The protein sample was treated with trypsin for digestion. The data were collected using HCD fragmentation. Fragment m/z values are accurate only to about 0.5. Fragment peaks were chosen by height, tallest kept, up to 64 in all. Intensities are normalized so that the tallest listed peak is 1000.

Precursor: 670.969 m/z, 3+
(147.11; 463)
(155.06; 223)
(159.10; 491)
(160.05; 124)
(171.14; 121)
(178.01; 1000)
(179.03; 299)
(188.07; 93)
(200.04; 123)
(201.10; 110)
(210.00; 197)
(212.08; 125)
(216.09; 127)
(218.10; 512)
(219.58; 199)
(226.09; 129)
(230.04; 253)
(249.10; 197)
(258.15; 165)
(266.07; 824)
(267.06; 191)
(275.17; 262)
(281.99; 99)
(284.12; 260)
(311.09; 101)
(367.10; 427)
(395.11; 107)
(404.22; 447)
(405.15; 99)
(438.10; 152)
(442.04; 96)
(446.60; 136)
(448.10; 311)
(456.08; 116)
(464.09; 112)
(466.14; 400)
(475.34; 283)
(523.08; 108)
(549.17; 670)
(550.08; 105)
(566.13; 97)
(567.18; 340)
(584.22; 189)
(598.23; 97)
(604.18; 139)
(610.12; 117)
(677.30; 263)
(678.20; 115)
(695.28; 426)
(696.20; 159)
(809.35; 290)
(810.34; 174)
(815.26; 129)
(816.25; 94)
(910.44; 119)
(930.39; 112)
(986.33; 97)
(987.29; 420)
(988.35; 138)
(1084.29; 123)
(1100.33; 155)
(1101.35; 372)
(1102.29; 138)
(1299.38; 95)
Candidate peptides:
#1 HQTVTQNTNGNN[Ammonia-loss]DEAWAK (prob. 45%)
#2 HQTVTQNTNGN[Ammonia-loss]NDEAWAK (prob. 25%)
#3 HQTVTQNTN[Ammonia-loss]GNNDEAWAK (prob. 5%)
These differ only in where the modification sits.
Fragment ions for the leading candidate: b2 = 266.07 | b5-H2O = 549.17 | y2 = 218.10 | imm(W) = 159.10 | y1 = 147.11 | y3 = 404.22 | b3 = 367.10 | b6 = 695.28 | y9 = 987.29 | b4 = 466.14 | y10 = 1101.35 | b5 = 567.18 | b4-H2O = 448.10 | b7 = 809.35 | y4 = 475.34 | b6-H2O = 677.30 | b5 2+ = 284.12 | b2-NH3 = 249.10 | b7 M+1 = 810.34 | b6 M+1 = 696.20 | y5 = 604.18 | y9 M+1 = 988.35 | y10 M+1 = 1102.29 | y2-H2O = 200.04 | b8 = 910.44 | b6-H2O M+1 = 678.20 | y8 = 930.39 | b5-H2O M+1 = 550.08 | b11 2+ = 598.23 | y7 = 816.25